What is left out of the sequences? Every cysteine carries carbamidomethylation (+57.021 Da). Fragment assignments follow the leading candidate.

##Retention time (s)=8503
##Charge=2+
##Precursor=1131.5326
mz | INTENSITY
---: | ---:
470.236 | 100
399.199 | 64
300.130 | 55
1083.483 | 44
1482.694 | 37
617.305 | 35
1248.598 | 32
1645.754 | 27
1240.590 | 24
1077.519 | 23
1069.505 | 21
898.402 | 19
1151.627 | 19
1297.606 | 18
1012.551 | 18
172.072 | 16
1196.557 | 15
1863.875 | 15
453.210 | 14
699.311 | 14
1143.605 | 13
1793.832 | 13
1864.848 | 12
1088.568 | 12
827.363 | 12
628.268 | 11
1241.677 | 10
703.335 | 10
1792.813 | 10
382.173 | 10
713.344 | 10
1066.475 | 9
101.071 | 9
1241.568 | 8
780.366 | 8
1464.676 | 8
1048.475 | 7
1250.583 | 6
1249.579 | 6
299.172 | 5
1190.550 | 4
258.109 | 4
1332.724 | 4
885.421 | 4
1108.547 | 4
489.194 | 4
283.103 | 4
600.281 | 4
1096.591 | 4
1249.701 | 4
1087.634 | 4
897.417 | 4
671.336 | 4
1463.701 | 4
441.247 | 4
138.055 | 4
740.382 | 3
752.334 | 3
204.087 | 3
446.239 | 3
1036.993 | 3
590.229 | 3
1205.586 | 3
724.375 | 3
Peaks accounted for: 628.268 (y5); 699.311 (y6 +A); 827.363 (y7 +Q); 898.402 (y8 +A); 1083.483 (y10 +GQ); 1196.557 (y11 +L); 1297.606 (y12 +T); 713.344 (y13++ +Q); 1482.694 (y14 +G); 1645.754 (y15 +Y); 1792.813 (y16 +F); 1863.875 (y17 +A); 172.072 (b1 +[Carbamyl]-Q); 300.130 (b2 +Q); 399.199 (b3 +V); 470.236 (b4 +A); 617.305 (b5 +F); 780.366 (b6 +Y); 258.109 (y2-H2O); 1464.676 (y14-H2O); 1036.993 (y19-H2O++); 283.103 (b2-NH3); 382.173 (b3-NH3); 453.210 (b4-NH3); 600.281 (b5-NH3); 1048.475 (b9-H2O); 299.172 (int. QVA); 446.239 (int. QVAF); 101.071 (imm(Q))
Leading candidate: [Carbamyl]-QQVAFYGQTLGQAQAHSQEQ
Confidence: 0.99
Modifications: carbamylation on the N-terminus
Chemical formula: C96H144N30O34
Mass error: +2.0 ppm
Share of listed intensity explained: 65%
Measured neutral mass: 2261.051 Da

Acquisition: This sample is of Homo sapiens origin. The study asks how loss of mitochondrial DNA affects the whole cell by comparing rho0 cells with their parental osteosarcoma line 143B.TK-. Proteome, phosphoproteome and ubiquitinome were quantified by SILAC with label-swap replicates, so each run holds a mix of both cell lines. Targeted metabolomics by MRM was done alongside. Conditions of this sample: material: cells; strain: 143B.TK- and its rho0 derivative (mixed); method: SILAC labelling, Q Exactive; silac mix: rho0 cells versus parental 143B.TK- cells. The data were collected using HCD fragmentation.